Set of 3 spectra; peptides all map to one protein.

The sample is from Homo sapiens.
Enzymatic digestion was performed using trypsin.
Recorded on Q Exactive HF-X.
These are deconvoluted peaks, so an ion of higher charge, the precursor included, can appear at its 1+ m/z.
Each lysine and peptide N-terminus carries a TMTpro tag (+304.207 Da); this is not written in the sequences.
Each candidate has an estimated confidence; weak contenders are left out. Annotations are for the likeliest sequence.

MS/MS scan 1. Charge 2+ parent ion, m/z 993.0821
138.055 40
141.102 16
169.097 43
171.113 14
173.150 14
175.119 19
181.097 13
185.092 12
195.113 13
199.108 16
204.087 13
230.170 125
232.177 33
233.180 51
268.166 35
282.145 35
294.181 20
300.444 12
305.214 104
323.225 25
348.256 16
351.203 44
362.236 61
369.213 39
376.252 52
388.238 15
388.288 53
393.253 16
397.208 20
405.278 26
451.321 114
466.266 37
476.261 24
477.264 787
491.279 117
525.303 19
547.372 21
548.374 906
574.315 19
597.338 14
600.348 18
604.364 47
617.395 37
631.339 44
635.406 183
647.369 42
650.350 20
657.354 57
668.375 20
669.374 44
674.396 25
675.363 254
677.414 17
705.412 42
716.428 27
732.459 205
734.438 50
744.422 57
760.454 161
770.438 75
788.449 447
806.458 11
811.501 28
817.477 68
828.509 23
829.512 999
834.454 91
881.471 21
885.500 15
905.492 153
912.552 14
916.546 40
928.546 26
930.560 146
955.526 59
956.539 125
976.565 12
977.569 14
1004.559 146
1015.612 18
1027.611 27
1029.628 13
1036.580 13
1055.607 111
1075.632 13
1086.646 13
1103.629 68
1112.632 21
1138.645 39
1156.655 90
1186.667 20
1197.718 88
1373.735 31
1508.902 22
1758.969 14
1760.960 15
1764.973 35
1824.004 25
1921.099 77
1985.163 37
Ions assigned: y1 +K 451.321; y2 +P 548.374; y3 +S 635.406; y4 +P 732.459; y5 +P 829.512; y6 +T 930.560; y7 +V 1029.628; y9 +PA 1197.718; y12 +PTL 1508.902; b1 +G 362.236; b2 +D 477.264; b3 +P 574.315; b4 +T 675.363; b5 +L 788.449; b6 +P 885.500; b7 +A 956.539; b8 +V 1055.607; b9 +T 1156.655; y3-H2O 617.395; y5-H2O 811.501; y6-H2O 912.552; b4-H2O 657.354; b5-H2O 770.438; b9-H2O 1138.645; a4 647.369; a5 760.454; a7 928.546; a8 1027.611; precursor 1985.163; int(PA-CO) 141.102; int(PA) 169.097; int(AV) 171.113; int(PT-H2O) 181.097; int(PS) 185.092; int(PP) 195.113; int(PT) 199.108; int(PAV) 268.166; int(PPS) 282.145; int(PAVT) 369.213; int(PAVTP) 466.266; intact tag 305.214
Top hit: GDPTLPAVTPPSPK
Confidence in the match: 0.99

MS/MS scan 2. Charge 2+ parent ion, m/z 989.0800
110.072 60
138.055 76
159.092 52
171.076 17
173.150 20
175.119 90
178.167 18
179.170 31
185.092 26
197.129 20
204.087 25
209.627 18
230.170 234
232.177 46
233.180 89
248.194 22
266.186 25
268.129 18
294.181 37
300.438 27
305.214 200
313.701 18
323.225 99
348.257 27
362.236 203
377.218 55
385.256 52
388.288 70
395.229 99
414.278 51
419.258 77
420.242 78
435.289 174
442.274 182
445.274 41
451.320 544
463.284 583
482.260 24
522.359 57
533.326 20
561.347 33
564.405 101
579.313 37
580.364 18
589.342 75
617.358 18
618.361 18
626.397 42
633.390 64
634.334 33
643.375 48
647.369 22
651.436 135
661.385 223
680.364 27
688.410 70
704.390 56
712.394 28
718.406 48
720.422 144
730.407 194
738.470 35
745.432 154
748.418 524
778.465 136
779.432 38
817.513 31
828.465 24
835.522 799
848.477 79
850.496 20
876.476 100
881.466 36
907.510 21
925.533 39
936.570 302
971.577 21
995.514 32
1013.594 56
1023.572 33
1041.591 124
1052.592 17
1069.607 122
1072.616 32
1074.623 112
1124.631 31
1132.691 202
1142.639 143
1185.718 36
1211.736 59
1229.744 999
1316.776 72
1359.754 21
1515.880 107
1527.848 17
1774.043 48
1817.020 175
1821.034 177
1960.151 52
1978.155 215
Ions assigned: y1 +K 451.320; y2 +L 564.405; y3 +S 651.436; y4 +S 738.470; y5 +P 835.522; y6 +T 936.570; y8 +PV 1132.691; y9 +P 1229.744; y10 +S 1316.776; b1 +G 362.236; b2 +T 463.284; b4 +PT 661.385; b5 +S 748.418; b8 +PPV 1041.591; b9 +T 1142.639; y5-H2O 817.513; y9-H2O 1211.736; b2-H2O 445.274; b4-H2O 643.375; b5-H2O 730.407; b8-H2O 1023.572; b9-H2O 1124.631; a2 435.289; a4 633.390; a5 720.422; a8 1013.594; int(SP) 185.092; int(PV) 197.129; int(PPV) 294.181; int(PPVT) 395.229; int(PVTPS) 482.260; int(PTSPPV) 579.313; intact tag 305.214
Top hit: GTPTSPPVTPSSLK
Confidence in the match: 0.99

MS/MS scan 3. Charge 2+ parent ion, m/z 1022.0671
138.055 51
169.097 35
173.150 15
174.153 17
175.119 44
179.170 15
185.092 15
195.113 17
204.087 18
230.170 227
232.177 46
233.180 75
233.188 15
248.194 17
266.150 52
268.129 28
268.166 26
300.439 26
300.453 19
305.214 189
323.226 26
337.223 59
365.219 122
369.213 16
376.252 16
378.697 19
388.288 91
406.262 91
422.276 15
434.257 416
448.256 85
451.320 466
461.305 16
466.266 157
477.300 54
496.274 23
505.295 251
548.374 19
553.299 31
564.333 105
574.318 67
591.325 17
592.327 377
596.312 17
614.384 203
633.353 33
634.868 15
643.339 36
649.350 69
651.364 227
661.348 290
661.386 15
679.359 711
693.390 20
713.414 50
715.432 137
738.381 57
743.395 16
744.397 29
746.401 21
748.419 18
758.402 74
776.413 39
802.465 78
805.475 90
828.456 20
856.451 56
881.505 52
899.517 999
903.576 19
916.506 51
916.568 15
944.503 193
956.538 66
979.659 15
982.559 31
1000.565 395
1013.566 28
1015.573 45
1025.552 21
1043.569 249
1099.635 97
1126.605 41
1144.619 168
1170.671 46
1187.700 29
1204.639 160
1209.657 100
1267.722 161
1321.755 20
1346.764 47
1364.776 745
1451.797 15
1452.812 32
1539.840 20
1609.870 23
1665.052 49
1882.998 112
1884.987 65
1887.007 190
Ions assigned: y1 +K 451.320; y2 +Y 614.384; y3 +T 715.432; y4 +S 802.465; y5 +P 899.517; y6 +T 1000.565; y7 +V 1099.635; y8 +A 1170.671; y9 +P 1267.722; y10 +P 1364.776; y11 +S 1451.797; y13 +AS 1609.870; b1 +E 434.257; b2 +A 505.295; b3 +S 592.327; b4 +S 679.359; b5 +P 776.413; b7 +PA 944.503; b8 +V 1043.569; b9 +T 1144.619; y5-H2O 881.505; y6-H2O 982.559; y10-H2O 1346.764; b3-H2O 574.318; b4-H2O 661.348; b5-H2O 758.402; b8-H2O 1025.552; b9-H2O 1126.605; a1 406.262; a2 477.300; a3 564.333; a4 651.364; a5 748.419; a7 916.506; a8 1015.573; int(PA) 169.097; int(SP) 185.092; int(PP) 195.113; int(PPA) 266.150; int(PAV) 268.166; int(PPAV) 365.219; int(PAVT) 369.213; int(PPAVT) 466.266; int(PAVTPS) 553.299; intact tag 305.214
Top hit: EASSPPAVTPSTYK
Confidence in the match: 0.99

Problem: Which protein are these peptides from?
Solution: Nascent polypeptide-associated complex subunit alpha, muscle-specific form (NACA, E9PAV3).